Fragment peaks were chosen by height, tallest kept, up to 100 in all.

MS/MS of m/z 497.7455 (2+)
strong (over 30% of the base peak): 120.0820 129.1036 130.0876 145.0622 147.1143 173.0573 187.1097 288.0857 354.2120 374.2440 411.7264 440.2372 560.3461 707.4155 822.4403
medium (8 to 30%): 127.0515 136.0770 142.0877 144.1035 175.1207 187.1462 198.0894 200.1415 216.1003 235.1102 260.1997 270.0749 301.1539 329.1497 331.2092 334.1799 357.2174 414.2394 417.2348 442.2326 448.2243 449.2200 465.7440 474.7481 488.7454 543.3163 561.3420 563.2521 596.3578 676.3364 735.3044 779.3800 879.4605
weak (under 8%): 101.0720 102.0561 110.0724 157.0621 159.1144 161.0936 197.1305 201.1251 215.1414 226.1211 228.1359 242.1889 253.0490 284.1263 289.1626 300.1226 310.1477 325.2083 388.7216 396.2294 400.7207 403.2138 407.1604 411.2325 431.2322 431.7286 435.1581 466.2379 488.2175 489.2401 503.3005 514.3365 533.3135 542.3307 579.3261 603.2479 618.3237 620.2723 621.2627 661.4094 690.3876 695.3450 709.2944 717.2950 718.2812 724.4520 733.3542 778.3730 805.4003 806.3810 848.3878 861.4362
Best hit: DGDFK(+58.01)NLK
Match confidence: 75%
Precursor neutral mass: 993.476 Da
Peak annotations: y5 (707.4155), y1-H2O (129.1036), y4 (560.3461), b2 (173.0573), y5++ (354.2120), imm. F (120.0820), y1 (147.1143), b3 (288.0857), y3 (374.2440), a2 (145.0622), y1-NH3 (130.0876), y7++ (440.2372), y6 (822.4403), y6++ (411.7264), int. FK(+58.01)N (448.2243), y2 (260.1997), int. FK(+58.01) (334.1799), b6 (735.3044), prec-H2O++ (488.7454), y3-NH3 (357.2174), int. NL-CO (200.1415), b3-H2O (270.0749), int. K(+58.01)NL (414.2394), int. DFK(+58.01)N (563.2521), int. K(+58.01)N (301.1539), y7 (879.4605), y4-NH3 (543.3163), y7-H2O++ (431.2322), int. NL (228.1359), prec-NH3++ (489.2401), y5-NH3 (690.3876), b6-NH3 (718.2812), y2-H2O (242.1889), b5-H2O (603.2479), b7 (848.3878), a4 (407.1604), b5 (621.2627), y6-NH3++ (403.2138), b6-H2O (717.2950), b4 (435.1581)

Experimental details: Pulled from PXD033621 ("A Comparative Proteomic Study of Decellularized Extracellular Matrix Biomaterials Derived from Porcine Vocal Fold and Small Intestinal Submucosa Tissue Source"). The sample is from Sus scrofa. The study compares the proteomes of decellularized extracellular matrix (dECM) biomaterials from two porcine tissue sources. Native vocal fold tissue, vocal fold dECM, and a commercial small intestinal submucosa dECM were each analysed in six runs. The sample: material: small intestinal submucosa; treatment: decellularized (commercial). enzyme=trypsin. Source instrument: Orbitrap Fusion.